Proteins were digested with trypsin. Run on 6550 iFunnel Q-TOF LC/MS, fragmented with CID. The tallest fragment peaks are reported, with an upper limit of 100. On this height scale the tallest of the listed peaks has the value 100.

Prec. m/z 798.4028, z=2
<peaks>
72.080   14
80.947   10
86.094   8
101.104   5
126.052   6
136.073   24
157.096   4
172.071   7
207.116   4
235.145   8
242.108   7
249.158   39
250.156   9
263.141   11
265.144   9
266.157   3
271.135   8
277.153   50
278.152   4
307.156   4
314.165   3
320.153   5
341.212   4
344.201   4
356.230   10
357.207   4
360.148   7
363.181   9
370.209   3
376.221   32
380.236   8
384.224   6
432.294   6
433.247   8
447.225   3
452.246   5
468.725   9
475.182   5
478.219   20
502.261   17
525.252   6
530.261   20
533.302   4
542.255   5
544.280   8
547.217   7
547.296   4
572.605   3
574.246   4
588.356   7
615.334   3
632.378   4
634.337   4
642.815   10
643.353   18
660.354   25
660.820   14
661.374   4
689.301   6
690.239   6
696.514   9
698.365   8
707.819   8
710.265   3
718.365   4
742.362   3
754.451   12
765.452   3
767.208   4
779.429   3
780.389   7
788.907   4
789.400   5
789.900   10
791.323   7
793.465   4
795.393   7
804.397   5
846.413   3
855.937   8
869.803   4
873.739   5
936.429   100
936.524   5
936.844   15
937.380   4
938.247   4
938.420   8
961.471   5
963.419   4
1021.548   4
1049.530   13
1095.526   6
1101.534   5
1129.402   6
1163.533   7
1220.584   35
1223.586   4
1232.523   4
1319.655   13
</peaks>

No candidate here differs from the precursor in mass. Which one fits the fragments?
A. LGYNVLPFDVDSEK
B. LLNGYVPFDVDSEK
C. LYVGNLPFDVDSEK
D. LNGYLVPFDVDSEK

Best fit: C
b and y ions with a match: 7 for A, 5 for B, 12 for C and 4 for D.

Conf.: almost certain
Interpreted peaks:
72.080: V immonium
86.094: L/I immonium
157.096: internal VG
172.071: internal GN
235.145: internal YV-CO
249.158: a2
263.141: internal YV
277.153: b2
363.181: y3
376.221: b3
384.224: internal VGNL
433.247: b4
468.725: y8 2+
478.219: y4
525.252: y9 2+
530.261: b5-NH3
547.296: b5
643.353: b6-NH3
789.400: parent-H2O 2+
789.900: parent-NH3 2+
936.429: y8
1049.530: y9
1220.584: y11
1319.655: y12